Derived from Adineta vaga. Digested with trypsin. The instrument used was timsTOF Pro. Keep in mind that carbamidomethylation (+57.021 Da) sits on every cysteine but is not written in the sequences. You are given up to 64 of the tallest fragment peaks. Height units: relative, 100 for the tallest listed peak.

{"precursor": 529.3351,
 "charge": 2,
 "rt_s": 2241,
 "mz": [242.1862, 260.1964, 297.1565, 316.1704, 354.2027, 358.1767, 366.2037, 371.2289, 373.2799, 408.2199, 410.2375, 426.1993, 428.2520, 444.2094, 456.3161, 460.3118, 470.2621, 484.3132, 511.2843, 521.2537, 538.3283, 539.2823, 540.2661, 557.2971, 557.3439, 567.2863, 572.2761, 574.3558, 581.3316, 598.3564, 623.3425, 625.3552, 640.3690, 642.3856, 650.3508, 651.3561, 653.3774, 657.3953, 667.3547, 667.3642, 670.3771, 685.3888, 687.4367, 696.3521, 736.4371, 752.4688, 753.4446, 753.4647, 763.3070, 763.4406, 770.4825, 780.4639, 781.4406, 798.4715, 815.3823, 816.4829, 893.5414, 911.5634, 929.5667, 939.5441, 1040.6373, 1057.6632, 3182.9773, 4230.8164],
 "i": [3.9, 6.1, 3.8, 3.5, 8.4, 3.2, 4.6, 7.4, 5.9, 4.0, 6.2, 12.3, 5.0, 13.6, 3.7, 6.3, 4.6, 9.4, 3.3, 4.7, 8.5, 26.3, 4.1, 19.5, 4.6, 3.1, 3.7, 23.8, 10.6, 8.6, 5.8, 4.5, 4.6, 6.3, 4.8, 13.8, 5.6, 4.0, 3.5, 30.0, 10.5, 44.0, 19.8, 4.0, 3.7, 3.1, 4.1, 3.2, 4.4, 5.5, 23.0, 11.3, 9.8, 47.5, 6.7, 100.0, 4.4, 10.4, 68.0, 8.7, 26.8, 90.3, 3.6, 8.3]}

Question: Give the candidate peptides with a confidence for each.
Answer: KLEINSIIK [99%]

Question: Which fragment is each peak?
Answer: 260.1964 y2, 373.2799 y3, 460.3118 y4, 574.3558 y5, 687.4367 y6, 816.4829 y7, 929.5667 y8, 242.1862 b2, 371.2289 b3, 484.3132 b4, 598.3564 b5, 685.3888 b6, 798.4715 b7, 911.5634 b8, 354.2027 b3-NH3, 581.3316 b5-NH3, 780.4639 b7-H2O, 781.4406 b7-NH3, 893.5414 b8-H2O, 456.3161 a4, 657.3953 a6, 770.4825 a7, 1057.6632 parent, 428.2520 INSI internal, 444.2094 EINS internal, 470.2621 LEIN internal

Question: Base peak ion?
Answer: Peak m/z 816.4829 -> y7: the last 7 residues (EINSIIK), charge 1+.

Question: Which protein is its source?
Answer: EF-hand domain-containing protein (IZO911_LOCUS34169, A0A815DUY5, Adineta steineri), residues 192 to 200 (not unique: other genes encoding it, 2).

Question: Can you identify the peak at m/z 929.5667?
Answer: At m/z 929.5667 the ion is y8, which denotes the last 8 residues (LEINSIIK), charge 1+.